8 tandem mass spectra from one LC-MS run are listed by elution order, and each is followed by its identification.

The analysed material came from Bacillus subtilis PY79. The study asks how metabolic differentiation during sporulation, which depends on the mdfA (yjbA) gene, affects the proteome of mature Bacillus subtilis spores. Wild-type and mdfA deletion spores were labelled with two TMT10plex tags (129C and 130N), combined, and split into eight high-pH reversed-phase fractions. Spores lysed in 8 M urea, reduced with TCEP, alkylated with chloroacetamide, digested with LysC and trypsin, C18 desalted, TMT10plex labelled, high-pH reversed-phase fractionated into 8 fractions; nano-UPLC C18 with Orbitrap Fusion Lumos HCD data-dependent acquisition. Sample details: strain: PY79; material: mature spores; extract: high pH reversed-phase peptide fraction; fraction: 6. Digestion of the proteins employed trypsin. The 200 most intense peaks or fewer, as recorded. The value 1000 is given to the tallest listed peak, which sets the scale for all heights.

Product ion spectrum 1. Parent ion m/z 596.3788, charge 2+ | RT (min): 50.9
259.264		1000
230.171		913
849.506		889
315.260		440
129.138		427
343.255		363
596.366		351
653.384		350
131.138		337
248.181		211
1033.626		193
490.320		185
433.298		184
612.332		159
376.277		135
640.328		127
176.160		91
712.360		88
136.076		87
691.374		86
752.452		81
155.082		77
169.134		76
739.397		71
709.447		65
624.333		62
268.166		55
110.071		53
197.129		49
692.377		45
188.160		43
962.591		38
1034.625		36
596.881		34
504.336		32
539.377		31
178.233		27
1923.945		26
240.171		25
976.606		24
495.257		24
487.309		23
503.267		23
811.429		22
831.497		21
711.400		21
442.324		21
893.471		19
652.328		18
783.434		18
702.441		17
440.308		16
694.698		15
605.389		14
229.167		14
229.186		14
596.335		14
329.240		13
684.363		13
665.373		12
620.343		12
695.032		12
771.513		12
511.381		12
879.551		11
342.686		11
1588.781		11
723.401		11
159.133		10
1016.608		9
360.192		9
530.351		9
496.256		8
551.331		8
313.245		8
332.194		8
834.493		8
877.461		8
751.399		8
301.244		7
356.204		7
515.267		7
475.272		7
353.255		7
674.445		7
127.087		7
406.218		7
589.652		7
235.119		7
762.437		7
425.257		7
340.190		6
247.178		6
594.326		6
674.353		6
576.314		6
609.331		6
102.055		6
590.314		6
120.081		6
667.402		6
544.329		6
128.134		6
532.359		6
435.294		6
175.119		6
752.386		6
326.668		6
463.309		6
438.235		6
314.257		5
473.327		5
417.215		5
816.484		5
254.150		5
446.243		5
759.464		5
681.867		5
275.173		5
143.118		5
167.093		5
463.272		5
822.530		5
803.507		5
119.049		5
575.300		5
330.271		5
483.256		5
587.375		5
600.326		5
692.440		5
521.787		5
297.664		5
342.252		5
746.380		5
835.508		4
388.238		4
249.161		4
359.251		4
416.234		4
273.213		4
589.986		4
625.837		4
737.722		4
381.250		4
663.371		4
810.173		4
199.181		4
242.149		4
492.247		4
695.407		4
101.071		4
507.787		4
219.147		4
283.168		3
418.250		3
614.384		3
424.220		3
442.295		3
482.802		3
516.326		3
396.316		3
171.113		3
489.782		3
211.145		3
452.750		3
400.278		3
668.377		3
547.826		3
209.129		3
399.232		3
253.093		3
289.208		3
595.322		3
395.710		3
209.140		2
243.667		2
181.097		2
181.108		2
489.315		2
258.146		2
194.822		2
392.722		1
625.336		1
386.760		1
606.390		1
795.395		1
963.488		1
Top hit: (tmt)-IPVYGGK(tmt)
Reliability: near certain
Other possibilities: none in contention
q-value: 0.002; Precursor neutral mass: 1190.743 Da
Explained peaks:
ion	m/z
y1	376.277
y2	433.298
y3	490.320
y4	653.384
y5	752.452
y6	849.506
y6^2	425.257
b1	343.255
b2	440.308
b3	539.377
b4	702.441
b5	759.464
b6	816.484
y1-NH3	359.251
a1	315.260
a3	511.381
a4	674.445
precursor-H2O^2	587.375
internal-PV-CO	169.134
internal-PV	197.129
internal-PVY	360.192
internal-PVYG	417.215
imm(Y)	136.076
intact tag	230.171
reporter	128.134
reporter	129.138
reporter	131.138

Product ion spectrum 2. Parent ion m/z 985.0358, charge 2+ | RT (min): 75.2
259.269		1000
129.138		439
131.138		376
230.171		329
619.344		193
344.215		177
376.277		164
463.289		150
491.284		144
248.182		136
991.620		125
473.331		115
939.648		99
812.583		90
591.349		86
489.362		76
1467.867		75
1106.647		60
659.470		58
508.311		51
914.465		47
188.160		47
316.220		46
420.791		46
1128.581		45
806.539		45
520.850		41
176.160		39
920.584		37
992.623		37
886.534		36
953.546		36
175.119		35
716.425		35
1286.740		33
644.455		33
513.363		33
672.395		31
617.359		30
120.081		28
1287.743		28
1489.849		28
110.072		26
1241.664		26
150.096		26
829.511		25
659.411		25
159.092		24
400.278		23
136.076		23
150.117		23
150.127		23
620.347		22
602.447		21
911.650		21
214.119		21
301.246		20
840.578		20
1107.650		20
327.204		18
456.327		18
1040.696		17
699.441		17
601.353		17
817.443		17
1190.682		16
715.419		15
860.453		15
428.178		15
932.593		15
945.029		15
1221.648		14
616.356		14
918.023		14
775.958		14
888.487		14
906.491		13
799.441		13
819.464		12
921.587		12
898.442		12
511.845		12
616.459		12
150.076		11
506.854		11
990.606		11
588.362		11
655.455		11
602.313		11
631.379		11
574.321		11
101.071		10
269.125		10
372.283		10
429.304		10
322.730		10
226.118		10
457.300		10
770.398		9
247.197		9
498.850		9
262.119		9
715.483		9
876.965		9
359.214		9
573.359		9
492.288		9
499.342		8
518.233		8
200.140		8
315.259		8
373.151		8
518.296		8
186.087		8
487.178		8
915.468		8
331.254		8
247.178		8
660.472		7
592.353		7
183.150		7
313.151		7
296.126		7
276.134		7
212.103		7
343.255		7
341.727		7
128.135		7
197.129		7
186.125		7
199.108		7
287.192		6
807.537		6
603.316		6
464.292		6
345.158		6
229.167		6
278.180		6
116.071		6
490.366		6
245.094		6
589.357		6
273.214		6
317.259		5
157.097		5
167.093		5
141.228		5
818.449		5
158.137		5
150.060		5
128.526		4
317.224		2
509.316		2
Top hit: (tmt)-NFQPM(ox)N(deam)ANFGLLK(tmt)
Reliability: very likely
Other possibilities: none in contention
Precursor neutral mass: 1968.057 Da
Explained peaks:
ion	m/z
y1	376.277
y2	489.362
y3	602.447
y4	659.470
y5	806.539
y6	920.584
y7	991.620
y8	1106.647
b1	344.215
b2	491.284
b3	619.344
y10-CH4SO	1286.740
b3-NH3	602.313
b6-CH4SO	914.465
a1	316.220
a2	463.289
a3	591.349
imm(Q)	101.071
imm(F)	120.081
intact tag	230.171
reporter	128.135
reporter	129.138
reporter	131.138
a1+i	317.224
a2+i	464.292
y2+i	490.366
b2+i	492.288
a3+i	592.353
b3-NH3+i	603.316
b3+i	620.347
y4+i	660.472
y5+i	807.537
b6-CH4SO+i	915.468
y6+i	921.587
y7+i	992.623
y8+i	1107.650
y10-CH4SO+i	1287.743

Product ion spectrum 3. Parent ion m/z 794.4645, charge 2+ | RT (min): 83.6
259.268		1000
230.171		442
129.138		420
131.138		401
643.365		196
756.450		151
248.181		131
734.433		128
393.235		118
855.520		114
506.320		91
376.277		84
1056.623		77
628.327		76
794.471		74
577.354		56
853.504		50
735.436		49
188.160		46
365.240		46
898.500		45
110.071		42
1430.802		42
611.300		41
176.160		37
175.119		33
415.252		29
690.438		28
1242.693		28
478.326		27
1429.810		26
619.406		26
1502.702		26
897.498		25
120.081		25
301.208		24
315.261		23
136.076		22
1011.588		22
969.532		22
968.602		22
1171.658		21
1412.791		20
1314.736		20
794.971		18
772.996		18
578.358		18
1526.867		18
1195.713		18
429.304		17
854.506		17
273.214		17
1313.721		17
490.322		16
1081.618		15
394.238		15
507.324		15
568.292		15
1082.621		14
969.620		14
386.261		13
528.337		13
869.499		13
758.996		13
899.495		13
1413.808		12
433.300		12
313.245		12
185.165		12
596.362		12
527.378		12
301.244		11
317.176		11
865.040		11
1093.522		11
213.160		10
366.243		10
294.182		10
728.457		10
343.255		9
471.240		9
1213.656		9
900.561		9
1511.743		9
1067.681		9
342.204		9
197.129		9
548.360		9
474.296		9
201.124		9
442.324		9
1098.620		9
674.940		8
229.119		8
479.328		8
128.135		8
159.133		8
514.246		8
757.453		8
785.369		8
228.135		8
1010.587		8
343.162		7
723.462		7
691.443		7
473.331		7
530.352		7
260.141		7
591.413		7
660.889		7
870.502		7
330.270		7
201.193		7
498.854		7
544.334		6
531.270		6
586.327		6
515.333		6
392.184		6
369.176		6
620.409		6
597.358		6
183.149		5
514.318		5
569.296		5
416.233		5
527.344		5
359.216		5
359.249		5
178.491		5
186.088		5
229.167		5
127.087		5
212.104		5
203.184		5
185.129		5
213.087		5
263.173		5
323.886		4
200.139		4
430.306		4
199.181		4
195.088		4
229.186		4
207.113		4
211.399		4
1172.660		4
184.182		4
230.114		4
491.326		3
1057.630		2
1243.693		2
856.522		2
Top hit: (tmt)-YLIDYLSNK(tmt) with an M+1 precursor
Reliability: near certain
Other possibilities: none in contention
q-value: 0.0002; Precursor neutral mass: 1586.914 Da (M+1 peak)
Explained peaks:
ion	m/z
y1	376.277
y2	490.322
y3	577.354
y4	690.438
y5	853.504
y7	1081.618
b1	393.235
b2	506.320
b3	619.406
b4	734.433
b5	897.498
b6	1010.587
y1-NH3	359.249
a1	365.240
a2	478.326
a3	591.413
a5	869.499
imm(Y)	136.076
intact tag	230.171
reporter	128.135
reporter	129.138
reporter	131.138
a1+i	366.243
b1+i	394.238
a2+i	479.328
y2+i	491.326
b2+i	507.324
y3+i	578.358
b3+i	620.409
y4+i	691.443
b4+i	735.436
y5+i	854.506
a5+i	870.502
b5+i	898.500
b6+i	1011.588
y7+i	1082.621

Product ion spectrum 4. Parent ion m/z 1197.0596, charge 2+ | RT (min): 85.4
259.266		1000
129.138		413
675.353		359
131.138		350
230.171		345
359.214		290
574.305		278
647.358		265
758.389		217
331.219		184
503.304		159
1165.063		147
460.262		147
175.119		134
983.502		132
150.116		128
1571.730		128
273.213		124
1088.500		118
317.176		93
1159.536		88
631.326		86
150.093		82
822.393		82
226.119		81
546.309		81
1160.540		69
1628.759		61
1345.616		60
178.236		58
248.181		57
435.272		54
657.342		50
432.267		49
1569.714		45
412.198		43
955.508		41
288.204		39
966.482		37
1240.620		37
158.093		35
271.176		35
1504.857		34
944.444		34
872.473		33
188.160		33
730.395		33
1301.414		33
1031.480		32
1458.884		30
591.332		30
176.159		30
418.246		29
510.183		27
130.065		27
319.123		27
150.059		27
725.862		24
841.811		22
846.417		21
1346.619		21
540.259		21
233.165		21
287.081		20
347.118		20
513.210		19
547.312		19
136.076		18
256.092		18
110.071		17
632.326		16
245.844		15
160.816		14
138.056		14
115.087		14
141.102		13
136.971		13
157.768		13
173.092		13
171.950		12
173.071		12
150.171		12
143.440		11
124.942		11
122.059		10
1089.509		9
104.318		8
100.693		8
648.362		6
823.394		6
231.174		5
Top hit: (tmt)-ETNTM(ox)PQWAGSC(cam)WYFLR with an M+1 precursor
Reliability: very likely
Other possibilities: none in contention
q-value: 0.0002; Precursor neutral mass: 2392.105 Da (M+1 peak)
Explained peaks:
ion	m/z
y1	175.119
y2	288.204
y3	435.272
y6	944.444
y7	1031.480
y8	1088.500
y9	1159.536
y10	1345.616
b1	359.214
b2	460.262
b3	574.305
b4	675.353
b5	822.393
y1-NH3	158.093
y2-NH3	271.176
y3-NH3	418.246
b4-H2O	657.342
b5-CH4SO	758.389
b7-CH4SO	983.502
b9-CH4SO	1240.620
a1	331.219
a2	432.267
a3	546.309
a4	647.358
internal-PQW	412.198
internal-C(cam)WY	510.183
internal-PQWAG	540.259
imm(Y)	136.076
intact tag	230.171
reporter	129.138
reporter	131.138
intact tag+i	231.174
a3+i	547.312
a4+i	648.362
b5+i	823.394
y8+i	1089.509
y9+i	1160.540
y10+i	1346.619

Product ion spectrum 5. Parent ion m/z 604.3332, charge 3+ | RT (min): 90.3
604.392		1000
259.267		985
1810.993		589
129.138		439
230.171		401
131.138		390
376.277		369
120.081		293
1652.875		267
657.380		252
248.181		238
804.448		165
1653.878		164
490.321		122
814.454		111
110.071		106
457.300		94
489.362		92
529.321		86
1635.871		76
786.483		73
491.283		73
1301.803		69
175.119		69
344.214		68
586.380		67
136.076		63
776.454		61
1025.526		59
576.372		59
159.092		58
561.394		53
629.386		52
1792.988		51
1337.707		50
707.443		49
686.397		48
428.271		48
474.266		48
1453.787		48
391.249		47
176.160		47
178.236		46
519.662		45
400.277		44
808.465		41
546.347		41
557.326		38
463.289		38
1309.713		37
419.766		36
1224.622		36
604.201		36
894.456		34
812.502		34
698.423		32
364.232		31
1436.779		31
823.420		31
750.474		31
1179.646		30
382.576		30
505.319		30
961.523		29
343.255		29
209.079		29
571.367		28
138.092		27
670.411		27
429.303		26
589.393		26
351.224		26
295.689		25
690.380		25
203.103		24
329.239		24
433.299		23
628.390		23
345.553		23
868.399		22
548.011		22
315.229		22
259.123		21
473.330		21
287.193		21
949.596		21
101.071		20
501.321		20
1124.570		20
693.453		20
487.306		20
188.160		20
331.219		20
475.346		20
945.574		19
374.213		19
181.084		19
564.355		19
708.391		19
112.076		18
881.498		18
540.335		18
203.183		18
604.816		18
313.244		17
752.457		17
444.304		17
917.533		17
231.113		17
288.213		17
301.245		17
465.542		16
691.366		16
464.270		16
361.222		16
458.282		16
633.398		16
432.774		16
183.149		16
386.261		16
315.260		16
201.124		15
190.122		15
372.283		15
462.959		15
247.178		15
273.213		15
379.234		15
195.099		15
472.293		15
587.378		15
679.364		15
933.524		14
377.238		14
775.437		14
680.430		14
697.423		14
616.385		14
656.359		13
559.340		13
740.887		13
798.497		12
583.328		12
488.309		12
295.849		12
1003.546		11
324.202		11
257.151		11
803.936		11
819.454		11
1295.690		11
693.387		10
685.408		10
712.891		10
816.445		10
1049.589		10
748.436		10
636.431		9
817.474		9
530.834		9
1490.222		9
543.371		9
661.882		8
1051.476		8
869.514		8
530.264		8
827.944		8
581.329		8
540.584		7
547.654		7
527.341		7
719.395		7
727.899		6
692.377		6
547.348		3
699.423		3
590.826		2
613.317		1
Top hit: (tmt)-GIEQFLADW(diox)NK(tmt)
Reliability: very likely
Other possibilities: none in contention
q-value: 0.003; Precursor neutral mass: 1809.978 Da
Explained peaks:
ion	m/z
y1	376.277
y2	490.321
y3	708.391
y4	823.420
y5	894.456
b1	287.193
b2	400.277
b3	529.321
b4	657.380
b5	804.448
b6	917.533
y3-H2O	690.380
y3-NH3	691.366
a2	372.283
a3	501.321
a4	629.386
a5	776.454
precursor	1810.993
imm(Q)	101.071
imm(F)	120.081
imm(W)	159.092
intact tag	230.171
reporter	129.138
reporter	131.138

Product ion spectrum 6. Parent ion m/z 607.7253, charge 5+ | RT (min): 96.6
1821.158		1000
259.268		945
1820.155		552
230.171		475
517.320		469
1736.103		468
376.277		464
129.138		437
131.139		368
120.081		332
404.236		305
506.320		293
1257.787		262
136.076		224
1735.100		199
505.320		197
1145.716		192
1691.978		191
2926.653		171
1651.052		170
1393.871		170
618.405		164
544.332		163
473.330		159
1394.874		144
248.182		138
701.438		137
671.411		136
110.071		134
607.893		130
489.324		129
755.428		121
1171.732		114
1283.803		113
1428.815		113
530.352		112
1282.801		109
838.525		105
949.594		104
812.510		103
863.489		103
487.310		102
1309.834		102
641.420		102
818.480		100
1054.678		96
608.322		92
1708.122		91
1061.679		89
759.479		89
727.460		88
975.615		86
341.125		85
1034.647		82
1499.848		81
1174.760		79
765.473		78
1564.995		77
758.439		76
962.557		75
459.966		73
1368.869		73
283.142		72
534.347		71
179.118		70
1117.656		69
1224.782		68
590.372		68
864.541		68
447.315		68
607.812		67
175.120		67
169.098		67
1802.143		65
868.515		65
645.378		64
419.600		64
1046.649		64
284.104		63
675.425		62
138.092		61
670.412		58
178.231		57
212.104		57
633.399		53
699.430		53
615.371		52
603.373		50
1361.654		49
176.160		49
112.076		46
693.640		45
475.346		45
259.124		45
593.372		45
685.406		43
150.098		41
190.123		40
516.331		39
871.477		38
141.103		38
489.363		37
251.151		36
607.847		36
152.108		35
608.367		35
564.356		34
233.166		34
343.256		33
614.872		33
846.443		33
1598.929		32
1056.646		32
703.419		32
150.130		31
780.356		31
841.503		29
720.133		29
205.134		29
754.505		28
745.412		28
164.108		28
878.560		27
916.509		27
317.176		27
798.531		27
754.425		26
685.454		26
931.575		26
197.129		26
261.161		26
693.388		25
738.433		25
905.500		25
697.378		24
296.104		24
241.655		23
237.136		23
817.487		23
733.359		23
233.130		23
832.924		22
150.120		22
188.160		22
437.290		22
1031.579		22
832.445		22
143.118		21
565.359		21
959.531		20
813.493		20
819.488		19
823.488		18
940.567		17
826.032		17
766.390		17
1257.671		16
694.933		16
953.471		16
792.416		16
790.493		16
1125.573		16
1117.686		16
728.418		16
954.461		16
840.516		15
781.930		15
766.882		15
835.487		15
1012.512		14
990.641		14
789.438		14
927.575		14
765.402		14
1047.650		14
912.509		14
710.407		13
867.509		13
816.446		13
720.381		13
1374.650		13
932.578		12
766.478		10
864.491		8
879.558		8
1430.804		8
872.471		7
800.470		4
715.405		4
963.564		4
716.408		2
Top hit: (tmt)-YLPPYVFYGVNYAAAEDISHSAK(tmt) with an M+1 precursor
Reliability: very likely
Other possibilities: none in contention
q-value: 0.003; Precursor neutral mass: 3033.590 Da (M+1 peak)
Explained peaks:
ion	m/z
y1	376.277
y2	447.315
y3	534.347
y4	671.411
y5	758.439
y10	1257.671
b2	506.320
b3	603.373
b5	863.489
b6	962.557
y3-H2O	516.331
y3-NH3	517.320
imm(H)	110.071
imm(F)	120.081
imm(Y)	136.076
intact tag	230.171
reporter	129.138
reporter	131.139
b5+i	864.491
b6+i	963.564

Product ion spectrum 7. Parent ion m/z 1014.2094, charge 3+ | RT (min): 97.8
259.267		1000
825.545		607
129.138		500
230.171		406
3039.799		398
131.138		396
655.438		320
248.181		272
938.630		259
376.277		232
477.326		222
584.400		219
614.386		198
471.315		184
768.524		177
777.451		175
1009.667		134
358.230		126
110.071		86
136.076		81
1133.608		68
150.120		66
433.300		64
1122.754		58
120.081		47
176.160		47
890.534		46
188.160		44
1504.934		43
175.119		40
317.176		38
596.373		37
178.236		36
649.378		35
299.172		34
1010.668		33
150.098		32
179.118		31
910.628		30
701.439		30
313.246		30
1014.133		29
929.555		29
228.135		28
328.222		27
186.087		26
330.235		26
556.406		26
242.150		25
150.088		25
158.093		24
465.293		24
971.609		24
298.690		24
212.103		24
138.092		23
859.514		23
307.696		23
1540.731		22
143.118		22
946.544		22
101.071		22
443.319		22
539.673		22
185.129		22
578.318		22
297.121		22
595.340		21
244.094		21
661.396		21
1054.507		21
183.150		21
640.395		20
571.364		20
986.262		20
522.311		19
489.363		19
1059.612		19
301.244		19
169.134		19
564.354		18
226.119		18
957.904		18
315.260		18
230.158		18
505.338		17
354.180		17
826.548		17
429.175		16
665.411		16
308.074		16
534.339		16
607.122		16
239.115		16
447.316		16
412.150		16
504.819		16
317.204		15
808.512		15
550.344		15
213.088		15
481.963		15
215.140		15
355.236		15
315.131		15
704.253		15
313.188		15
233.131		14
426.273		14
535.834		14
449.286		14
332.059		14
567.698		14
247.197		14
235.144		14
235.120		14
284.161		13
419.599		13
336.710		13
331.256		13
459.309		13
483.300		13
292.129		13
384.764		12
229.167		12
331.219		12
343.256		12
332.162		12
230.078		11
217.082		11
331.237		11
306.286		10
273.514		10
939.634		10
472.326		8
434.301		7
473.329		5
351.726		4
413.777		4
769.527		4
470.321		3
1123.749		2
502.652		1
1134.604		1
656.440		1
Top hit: (tmt)-QLIALGIAINAQDEYC(cam)M(ox)IYHTK(tmt) with an M+1 precursor
Reliability: near certain
Other possibilities: none in contention
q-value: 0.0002; Precursor neutral mass: 3039.606 Da (M+1 peak)
Explained peaks:
ion	m/z
y1	376.277
y2	477.326
y3	614.386
y3^2	307.696
y4	777.451
y5	890.534
b1	358.230
b2	471.315
b3	584.400
b4	655.438
b5	768.524
b6	825.545
b7	938.630
b8	1009.667
b9	1122.754
y3-H2O	596.373
y3-H2O^2	298.690
y7-CH4SO	1133.608
y10-CH4SO	1540.731
b6-NH3	808.512
a1	330.235
a2	443.319
a3	556.406
a7	910.628
internal-NA-CO	158.093
internal-IA	185.129
internal-NA	186.087
internal-IN	228.135
internal-HT	239.115
internal-ALG	242.150
internal-QD	244.094
internal-AIN	299.172
internal-C(cam)M(ox)	308.074
internal-AQD	315.131
internal-IALG	355.236
internal-NAQD	429.175
imm(Q)	101.071
imm(H)	110.071
imm(Y)	136.076
intact tag	230.171
reporter	129.138
reporter	131.138
a1+i	331.237
b4+i	656.440
b5+i	769.527
b6+i	826.548
b7+i	939.634
b8+i	1010.668
b9+i	1123.749
y7-CH4SO+i	1134.604

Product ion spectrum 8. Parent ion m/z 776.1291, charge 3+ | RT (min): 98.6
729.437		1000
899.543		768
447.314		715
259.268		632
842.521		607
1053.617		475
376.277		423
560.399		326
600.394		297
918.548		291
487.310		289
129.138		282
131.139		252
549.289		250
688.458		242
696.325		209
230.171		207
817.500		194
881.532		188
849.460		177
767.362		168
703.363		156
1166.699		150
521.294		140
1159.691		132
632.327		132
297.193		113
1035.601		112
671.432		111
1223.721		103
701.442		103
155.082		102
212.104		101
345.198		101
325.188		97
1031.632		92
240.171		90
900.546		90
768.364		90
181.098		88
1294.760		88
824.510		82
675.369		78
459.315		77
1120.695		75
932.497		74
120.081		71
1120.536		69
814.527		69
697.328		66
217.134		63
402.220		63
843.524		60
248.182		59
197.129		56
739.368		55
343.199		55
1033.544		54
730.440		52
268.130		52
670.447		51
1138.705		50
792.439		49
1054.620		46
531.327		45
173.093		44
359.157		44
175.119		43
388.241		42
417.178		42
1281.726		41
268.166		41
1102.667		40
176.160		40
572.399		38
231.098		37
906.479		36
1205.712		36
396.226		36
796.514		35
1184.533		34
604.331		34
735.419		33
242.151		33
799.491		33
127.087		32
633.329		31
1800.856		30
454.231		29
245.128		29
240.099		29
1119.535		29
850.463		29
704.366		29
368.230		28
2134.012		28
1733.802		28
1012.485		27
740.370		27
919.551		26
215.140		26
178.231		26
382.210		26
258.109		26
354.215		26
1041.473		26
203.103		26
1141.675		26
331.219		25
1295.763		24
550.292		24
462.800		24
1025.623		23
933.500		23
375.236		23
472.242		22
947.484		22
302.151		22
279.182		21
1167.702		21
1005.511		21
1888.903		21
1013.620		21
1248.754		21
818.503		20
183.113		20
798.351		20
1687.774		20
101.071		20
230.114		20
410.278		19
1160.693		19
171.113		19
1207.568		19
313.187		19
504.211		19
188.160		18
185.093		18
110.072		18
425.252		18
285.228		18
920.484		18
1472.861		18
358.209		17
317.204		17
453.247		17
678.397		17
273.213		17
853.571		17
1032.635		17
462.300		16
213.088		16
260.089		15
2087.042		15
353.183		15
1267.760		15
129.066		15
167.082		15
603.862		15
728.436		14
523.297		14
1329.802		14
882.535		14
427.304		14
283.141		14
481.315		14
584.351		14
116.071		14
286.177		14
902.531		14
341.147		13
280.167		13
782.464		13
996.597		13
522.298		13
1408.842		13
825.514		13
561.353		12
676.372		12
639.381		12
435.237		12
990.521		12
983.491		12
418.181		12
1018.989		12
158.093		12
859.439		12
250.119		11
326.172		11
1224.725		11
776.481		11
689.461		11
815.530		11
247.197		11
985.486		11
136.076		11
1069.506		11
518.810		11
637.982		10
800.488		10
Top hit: (tmt)-TGVIEIGPGIGALTEQLAK(tmt) with an M+1 precursor
Reliability: near certain
Other possibilities: none in contention
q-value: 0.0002; Precursor neutral mass: 2325.365 Da (M+1 peak)
Explained peaks:
ion	m/z
y1	376.277
y2	447.314
y3	560.399
y4	688.458
y5	817.500
y6	918.548
y7	1031.632
y8	1102.667
y9	1159.691
y11	1329.802
b1	331.219
b2	388.241
b3	487.310
b4	600.394
b5	729.437
b6	842.521
b7	899.543
b8	996.597
b9	1053.617
b10	1166.699
b11	1223.721
b12	1294.760
y4-H2O	670.447
y4-NH3	671.432
y5-H2O	799.491
y7-H2O	1013.620
y9-H2O	1141.675
y12-H2O	1408.842
b6-H2O	824.510
b7-H2O	881.532
b9-H2O	1035.601
b11-H2O	1205.712
a3	459.315
a4	572.399
a5	701.442
a6	814.527
a9	1025.623
a10	1138.705
internal-GP-CO	127.087
internal-GA	129.066
internal-GP	155.082
internal-IG	171.113
internal-LT-H2O	197.129
internal-TE-CO	203.103
internal-GPG	212.104
internal-TE-H2O	213.088
internal-LT	215.140
internal-EQ-CO	230.114
internal-TE	231.098
internal-EQ-H2O	240.099
internal-QL	242.151
internal-EQ	258.109
internal-IGP	268.166
internal-ALT	286.177
internal-QLA	313.187
internal-IGPG	325.188
internal-TEQ-H2O	341.147
internal-GALT	343.199
internal-TEQ	359.157
internal-PGIGA	396.226
internal-LTEQ	472.242
imm(Q)	101.071
intact tag	230.171
reporter	129.138
reporter	131.139
y4+i	689.461
b5+i	730.440
y5-H2O+i	800.488
a6+i	815.530
y5+i	818.503
b6-H2O+i	825.514
b6+i	843.524
b7-H2O+i	882.535
b7+i	900.546
y6+i	919.551
y7+i	1032.635
b9+i	1054.620
y9+i	1160.693
b10+i	1167.702
b11+i	1224.725
b12+i	1295.763